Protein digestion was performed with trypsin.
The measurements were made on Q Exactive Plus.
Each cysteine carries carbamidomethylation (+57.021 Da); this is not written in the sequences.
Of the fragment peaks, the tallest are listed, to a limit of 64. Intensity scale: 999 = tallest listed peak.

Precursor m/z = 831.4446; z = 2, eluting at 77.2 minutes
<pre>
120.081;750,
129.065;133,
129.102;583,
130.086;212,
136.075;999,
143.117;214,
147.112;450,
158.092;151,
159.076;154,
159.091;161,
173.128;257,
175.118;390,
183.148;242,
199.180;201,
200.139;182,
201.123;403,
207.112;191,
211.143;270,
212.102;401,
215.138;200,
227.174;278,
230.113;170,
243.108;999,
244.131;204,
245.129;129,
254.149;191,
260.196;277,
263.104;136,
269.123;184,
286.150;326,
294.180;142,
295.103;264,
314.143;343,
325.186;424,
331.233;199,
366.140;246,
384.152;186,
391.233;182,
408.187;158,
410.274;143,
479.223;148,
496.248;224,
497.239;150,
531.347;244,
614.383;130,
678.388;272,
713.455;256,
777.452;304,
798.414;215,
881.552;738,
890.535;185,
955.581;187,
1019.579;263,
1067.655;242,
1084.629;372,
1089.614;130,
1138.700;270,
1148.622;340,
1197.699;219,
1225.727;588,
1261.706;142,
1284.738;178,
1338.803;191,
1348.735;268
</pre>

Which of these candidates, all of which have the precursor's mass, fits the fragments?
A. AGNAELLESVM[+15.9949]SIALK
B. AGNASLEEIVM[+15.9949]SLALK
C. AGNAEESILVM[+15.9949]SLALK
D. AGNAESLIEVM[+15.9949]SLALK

It is B, AGNASLEEIVM[+15.9949]SLALK. Count the b and y ions that match: 11 for A, 14 for B, 11 for C and 11 for D.

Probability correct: 99%
Matched peaks: 129.065 b2; 129.102 y1-H2O; 130.086 y1-NH3; 147.112 y1; 243.108 b3; 260.196 y2; 286.150 a4; 314.143 b4; 331.233 y3; 384.152 b5-NH3; 496.248 b6-H2O; 497.239 b6-NH3; 531.347 y5; 614.383 y6-CH4SO; 678.388 y6; 713.455 y7-CH4SO; 777.452 y7; 890.535 y8; 955.581 y9-CH4SO; 1019.579 y9; 1084.629 y10-CH4SO; 1148.622 y10; 1197.699 y11-CH4SO; 1261.706 y11; 1284.738 y12-CH4SO; 1348.735 y12